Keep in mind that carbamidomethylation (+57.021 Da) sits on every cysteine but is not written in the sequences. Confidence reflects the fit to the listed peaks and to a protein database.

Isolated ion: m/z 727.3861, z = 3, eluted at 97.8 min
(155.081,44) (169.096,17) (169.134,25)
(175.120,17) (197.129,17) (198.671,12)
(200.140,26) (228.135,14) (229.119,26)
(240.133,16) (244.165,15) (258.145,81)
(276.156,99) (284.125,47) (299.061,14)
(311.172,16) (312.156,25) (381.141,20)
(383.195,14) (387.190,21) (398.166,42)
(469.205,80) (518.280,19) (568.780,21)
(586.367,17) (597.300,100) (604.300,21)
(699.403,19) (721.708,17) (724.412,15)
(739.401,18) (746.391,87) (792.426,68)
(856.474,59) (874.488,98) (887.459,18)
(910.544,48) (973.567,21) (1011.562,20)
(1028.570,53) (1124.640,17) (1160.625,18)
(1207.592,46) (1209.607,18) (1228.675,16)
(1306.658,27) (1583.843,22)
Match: PGENAKPVDLDAVKVELEEK
Estimated probability: 99%
Molecular formula: C95H158N24O34
Precursor error: -0.3 ppm
Share of listed intensity explained: 74%
Bonds covered: 11 of 19
Protein match: Pyruvate carboxylase 1 (pyc-1, O17732)
Location: 974-993
Observed mass: 2179.136 Da
Order not fixed by the main ion series: P1-G2, P7-D11, V15-E16, L17-E18, E19-K20
Ion assignments:
597.300 → b(6)
276.156 → y(2)
874.488 → y(7)
746.391 → y(6)
258.145 → y(2)-H2O
469.205 → b(5)
792.426 → y(14)^2
856.474 → y(15)^2
284.125 → b(3)
1207.592 → b(12)
155.081 → b(2)
398.166 → b(4)
1306.658 → b(13)
229.119 → int. DL
200.140 → int. AK
312.156 → int. PVD
169.134 → int. PV-CO
1583.843 → y(14)
604.300 → b(12)^2
568.780 → b(11)^2
973.567 → y(8)
387.190 → y(3)-H2O
381.141 → b(4)-NH3
518.280 → y(4)
721.708 → prec-NH3^3
197.129 → int. PV

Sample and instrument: Species of origin: Caenorhabditis elegans. Sample conditions: material: whole animals, neuronal proteins labelled by TurboID; genotype: pan-neuronal pkc-1(A160E) gain of function; pan-neuronal TurboID; time: young adult; extract: streptavidin-enriched proteins, total peptides. Digestion enzyme: trypsin. The spectra come from Q Exactive HF, and fragmentation was by HCD.